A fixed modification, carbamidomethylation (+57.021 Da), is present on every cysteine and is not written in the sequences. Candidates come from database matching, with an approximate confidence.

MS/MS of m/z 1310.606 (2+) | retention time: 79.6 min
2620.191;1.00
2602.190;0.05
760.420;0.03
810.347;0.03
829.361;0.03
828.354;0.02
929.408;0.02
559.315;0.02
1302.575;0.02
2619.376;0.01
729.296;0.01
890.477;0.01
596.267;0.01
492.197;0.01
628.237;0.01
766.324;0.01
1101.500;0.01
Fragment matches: 760.42 y7, 628.24 b5, 729.30 b6, 828.35 b7, 929.41 b8, 1101.50 b10, 810.35 b7-H2O, 2620.19 precursor
Interpretation: GYEFMTVTATDADDTIETTNGIVR, 90%
Theoretical neutral mass: 2619.2010 Da
Bond coverage: 6 of 23
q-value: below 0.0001
From protein: Cadherin-1-like (LOC113106337, A0A6P6PUW9)
Observed mass: 2619.197 Da
Residues whose order the peaks leave open: G1-M5, A9-T10, D11-E17, T18-R24

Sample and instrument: Digestion of the proteins employed trypsin. Source instrument: timsTOF Pro.